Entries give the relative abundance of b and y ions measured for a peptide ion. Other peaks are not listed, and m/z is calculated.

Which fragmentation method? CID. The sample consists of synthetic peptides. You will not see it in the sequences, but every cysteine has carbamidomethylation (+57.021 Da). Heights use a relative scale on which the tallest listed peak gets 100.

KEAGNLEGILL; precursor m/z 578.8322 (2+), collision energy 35
245.186 45.4 y2
258.145 1.3 b2
307.169 0.3 b6++
329.182 1.7 b3
358.270 0.6 y3
386.203 1.0 b4
400.201 0.6 b8++
415.292 4.6 y4
456.743 14.2 b9++
500.246 2.7 b5
513.285 83.0 b10++
544.334 7.7 y5
613.330 10.5 b6
657.418 3.5 y6
742.373 12.1 b7
771.461 0.3 y7
799.394 3.6 b8
828.483 1.5 y8
899.520 2.2 y9
912.479 100.0 b9
1025.563 16.9 b10
1028.562 0.3 y10

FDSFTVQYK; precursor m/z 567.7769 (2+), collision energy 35
263.103 41.4 b2
310.176 14.4 y2
350.135 12.5 b3
393.213 0.2 y6++
436.729 3.5 y7++
438.235 18.8 y3
494.243 0.2 y8++
497.203 5.4 b4
537.303 24.5 y4
598.251 4.4 b5
638.351 58.6 y5
697.319 5.6 b6
785.419 25.7 y6
825.378 5.3 b7
872.451 100.0 y7
987.478 9.0 y8
988.441 7.5 b8

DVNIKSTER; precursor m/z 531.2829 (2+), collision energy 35
175.119 7.5 y1
215.103 15.2 b2
246.624 0.1 y4++
304.162 2.1 y2
310.672 6.8 y5++
329.146 46.0 b3
329.182 46.0 b6++
367.214 4.6 y6++
405.209 8.2 y3
424.235 70.7 y7++
442.230 11.8 b4
444.227 0.5 b8++
473.769 81.0 y8++
492.241 74.2 y4
570.325 0.6 b5
620.336 100.0 y5
657.357 2.3 b6
733.420 24.9 y6
758.404 0.5 b7
847.463 19.7 y7
887.447 4.1 b8
946.532 0.1 y8

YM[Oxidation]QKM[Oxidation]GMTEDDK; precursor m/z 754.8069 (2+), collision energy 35
262.140 48.4 y2
311.106 11.2 b2
377.167 14.9 y3
439.165 8.9 b3
451.682 2.1 b7++
502.206 1.3 b8++
506.209 8.7 y4
566.727 4.8 b9++
567.260 10.5 b4
599.758 13.4 y10++
607.257 35.4 y5
624.241 11.0 b10++
673.275 23.0 y11++
681.754 47.7 b11++
714.295 100.0 b5
738.297 13.0 y6
771.316 2.3 b6
795.319 39.9 y7
902.357 23.3 b7
942.354 42.0 y8
1003.405 8.0 b8
1070.449 31.2 y9
1132.447 14.8 b9
1198.508 21.7 y10
1247.474 92.8 b10
1362.501 25.5 b11

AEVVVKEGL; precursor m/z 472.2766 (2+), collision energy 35
189.123 2.5 y2
201.087 61.6 b2
223.634 0.1 y4++
273.168 0.7 y5++
300.155 54.2 b3
313.697 0.1 b6++
318.166 3.0 y3
322.703 0.7 y6++
372.237 32.6 y7++
378.219 0.1 b7++
399.224 43.6 b4
406.729 7.2 b8++
436.758 2.2 y8++
446.261 36.2 y4
498.292 22.2 b5
545.329 88.2 y5
626.387 3.3 b6
644.398 100.0 y6
743.466 92.5 y7
755.430 5.1 b7
812.451 4.4 b8
872.509 0.2 y8

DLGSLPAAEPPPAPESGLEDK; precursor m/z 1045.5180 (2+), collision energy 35
373.172 0.6 b4
391.182 0.2 y3
486.256 2.2 b5
521.756 0.2 y10++
561.288 0.5 y5
570.283 0.2 y11++
583.309 0.1 b6
618.809 1.3 y12++
648.320 1.1 y6
654.346 1.6 b7
683.330 0.1 y13++
725.383 3.5 b8
754.367 0.1 y15++
777.362 0.1 y7
854.425 32.0 b9
859.436 3.2 y17++
874.415 9.8 y8
902.952 0.7 y18++
945.452 0.6 y9
951.478 2.0 b10
988.005 0.4 y20++
1139.558 4.6 y11
1145.584 0.3 b12
1216.621 4.9 b13
1236.611 100.0 y12
1365.653 10.7 y13
1436.690 3.0 y14
1442.716 0.8 b15
1507.728 0.9 y15
1529.748 0.3 b16
1586.770 0.5 b17
1604.780 11.3 y16
1699.854 0.6 b18
1717.864 0.2 y17
1828.896 0.4 b19
1943.923 0.3 b20

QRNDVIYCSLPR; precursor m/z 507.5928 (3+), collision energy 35
175.119 4.8 y1
193.132 0.1 y3++
200.109 4.9 b3++
236.648 0.9 y4++
257.622 2.4 b4++
272.172 32.7 y2
285.167 1.5 b2
307.156 18.1 b5++
316.663 16.9 y5++
363.698 49.4 b6++
385.256 25.7 y3
398.195 100.0 y6++
399.210 43.2 b3
445.230 34.0 b7++
454.737 40.1 y7++
472.288 70.9 y4
514.237 9.3 b4
525.245 40.0 b8++
561.784 1.0 y9++
568.761 14.2 b9++
613.305 59.1 b5
618.806 1.8 y10++
625.303 17.6 b10++
632.318 65.9 y5
673.830 3.5 b11++
696.856 1.4 y11++
726.389 71.0 b6
795.382 68.1 y6
889.453 8.1 b7
908.466 12.2 y7
1007.534 0.3 y8
1049.483 0.1 b8
1136.515 0.4 b9

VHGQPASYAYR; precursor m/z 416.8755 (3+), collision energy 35
175.119 4.2 y1
205.113 3.0 y3++
211.611 3.0 b4++
237.135 100.0 b2
260.137 14.0 b5++
286.645 2.7 y4++
294.156 7.9 b3
295.656 50.8 b6++
330.161 15.3 y5++
338.182 31.3 y2
339.172 31.0 b7++
365.680 1.4 y6++
409.219 96.8 y3
414.206 0.5 y7++
422.215 58.6 b4
456.222 2.7 b9++
478.235 2.6 y8++
506.746 17.9 y9++
537.754 5.1 b10++
572.283 15.4 y4
575.275 1.4 y10++
590.305 7.3 b6
659.315 42.3 y5
677.337 2.5 b7
730.352 1.8 y6
827.405 0.3 y7

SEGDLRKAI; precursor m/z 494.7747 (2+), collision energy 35
203.139 9.1 y2
217.082 26.3 b2
244.171 1.2 y4++
274.103 4.3 b3
300.713 22.3 y5++
331.234 3.2 y3
358.227 1.9 y6++
386.737 100.0 y7++
389.130 12.5 b4
393.709 5.1 b7++
429.227 76.9 b8++
451.259 19.2 y8++
487.335 10.3 y4
502.214 0.8 b5
600.419 36.4 y5
658.315 6.5 b6
715.446 6.9 y6
772.468 49.3 y7
786.410 16.3 b7
857.448 4.7 b8
901.510 0.5 y8

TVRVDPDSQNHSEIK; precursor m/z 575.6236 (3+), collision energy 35
195.123 0.1 y3++
201.123 1.6 b2
238.639 0.1 y4++
260.197 38.8 y2
307.169 1.7 y5++
334.690 0.5 b6++
357.224 6.1 b3
364.190 3.5 y6++
389.239 2.1 y3
392.203 3.8 b7++
428.220 3.8 y7++
435.719 4.1 b8++
456.293 3.4 b4
471.736 68.5 y8++
476.271 13.1 y4
499.749 17.9 b9++
529.249 5.4 y9++
571.320 61.2 b5
613.330 12.5 y5
625.300 11.9 b11++
635.289 1.1 y11++
668.816 8.8 b12++
727.373 17.0 y6
733.337 100.0 b13++
762.874 3.4 y13++
783.400 59.7 b7
789.879 46.5 b14++
812.408 1.1 y14++
855.432 2.6 y7
870.432 3.5 b8
942.464 6.1 y8
998.490 3.1 b9
1057.491 1.1 y9
1112.533 2.7 b10
1154.544 0.3 y10
1249.592 0.4 b11
1465.667 0.1 b13